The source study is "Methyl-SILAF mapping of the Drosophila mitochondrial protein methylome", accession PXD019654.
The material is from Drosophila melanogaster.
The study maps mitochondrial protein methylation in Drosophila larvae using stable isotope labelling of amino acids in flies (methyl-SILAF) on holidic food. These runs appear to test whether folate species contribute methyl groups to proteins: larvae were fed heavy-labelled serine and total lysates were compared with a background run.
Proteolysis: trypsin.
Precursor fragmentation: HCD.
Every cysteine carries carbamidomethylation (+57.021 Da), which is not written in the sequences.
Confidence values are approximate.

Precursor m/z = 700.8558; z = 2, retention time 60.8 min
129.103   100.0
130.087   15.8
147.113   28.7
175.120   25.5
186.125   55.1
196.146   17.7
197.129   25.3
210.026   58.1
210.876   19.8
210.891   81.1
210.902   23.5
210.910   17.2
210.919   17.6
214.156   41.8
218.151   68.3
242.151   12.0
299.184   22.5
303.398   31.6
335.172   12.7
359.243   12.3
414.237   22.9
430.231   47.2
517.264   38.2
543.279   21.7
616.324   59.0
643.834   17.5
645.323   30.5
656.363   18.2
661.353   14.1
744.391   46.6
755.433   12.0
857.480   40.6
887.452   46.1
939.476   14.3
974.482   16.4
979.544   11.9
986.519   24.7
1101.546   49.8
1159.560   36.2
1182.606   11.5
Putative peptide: QIANSPEIENSAK (very strong)
Mods: none; Chemical formula: C58H97N17O23; Monoisotopic mass: 1399.6943 Da; Precursor mass error: +1.9 ppm; Backbone bonds with an ion: 6 of 12; Neutral mass: 1399.697 Da; Order taken from the database: Q1-I2, A3-N4, P6-E7, I8-S11
Fragment assignments: {"y1-18": 129.10, "y2": 218.15, "y8": 887.45, "a2": 214.16, "y11": 1159.56, "y1": 147.11, "y9": 974.48, "y1-17": 130.09, "y6": 661.35, "b2": 242.15}
Likely co-fragmented peptide: IGKDELVQSPDAK [z=2] - b4 414.24, y4 430.23, y5 517.26, b5 543.28, y6 645.32, b6 656.36, y7 744.39, b7 755.43, y8 857.48, y9 986.52, y10 1101.55, b11 1182.61